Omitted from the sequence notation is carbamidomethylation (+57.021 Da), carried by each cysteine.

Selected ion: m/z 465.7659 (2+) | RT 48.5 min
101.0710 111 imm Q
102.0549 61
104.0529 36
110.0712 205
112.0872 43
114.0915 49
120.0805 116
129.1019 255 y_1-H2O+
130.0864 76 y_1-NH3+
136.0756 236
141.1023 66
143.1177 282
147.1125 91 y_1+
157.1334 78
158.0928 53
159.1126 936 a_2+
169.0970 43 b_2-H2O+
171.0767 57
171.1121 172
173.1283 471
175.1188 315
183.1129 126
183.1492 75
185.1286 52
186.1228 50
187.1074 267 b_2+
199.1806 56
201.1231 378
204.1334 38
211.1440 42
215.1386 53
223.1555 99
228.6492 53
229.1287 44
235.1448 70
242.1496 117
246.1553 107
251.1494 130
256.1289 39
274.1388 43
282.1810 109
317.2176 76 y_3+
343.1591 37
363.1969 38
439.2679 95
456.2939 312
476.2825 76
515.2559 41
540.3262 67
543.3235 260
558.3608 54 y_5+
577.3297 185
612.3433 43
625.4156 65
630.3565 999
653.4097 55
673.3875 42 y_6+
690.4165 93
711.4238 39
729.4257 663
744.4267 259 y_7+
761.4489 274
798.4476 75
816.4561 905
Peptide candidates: {"SVADLQGLK": 0.98}
Mods: none
Calculated monoisotopic mass: 929.5182 Da
Explained intensity: 21%
Backbone bonds with an ion: 5 of 8
From protein: TRAP-type mannitol/chloroaromatic compound transport system, periplasmic component (Rmet_3543, Q1LHG1)
Location: 185-193
Organism: Cupriavidus metallidurans
Observed mass: 929.517 Da
Residues whose order the peaks leave open: S1-V2, L5-Q6, G7-L8
Looks chimeric with: ISVSSPIAR, charge 2, m/z 465.27; its peaks: 175.1188 = y_1+; 201.1231 = b_2+; 246.1553 = y_2+; 456.2939 = y_4+; 543.3235 = y_5+; 630.3565 = y_6+; 729.4257 = y_7+; 816.4561 = y_8+

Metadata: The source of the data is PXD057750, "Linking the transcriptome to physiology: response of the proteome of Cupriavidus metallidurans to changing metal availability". The sample material stems from Cupriavidus metallidurans CH34. Sample conditions: medium: Tris-buffered mineral salt medium with sodium gluconate. The enzyme used for digestion was trypsin. The instrument in this experiment was Orbitrap Exploris 480; ions were fragmented by HCD.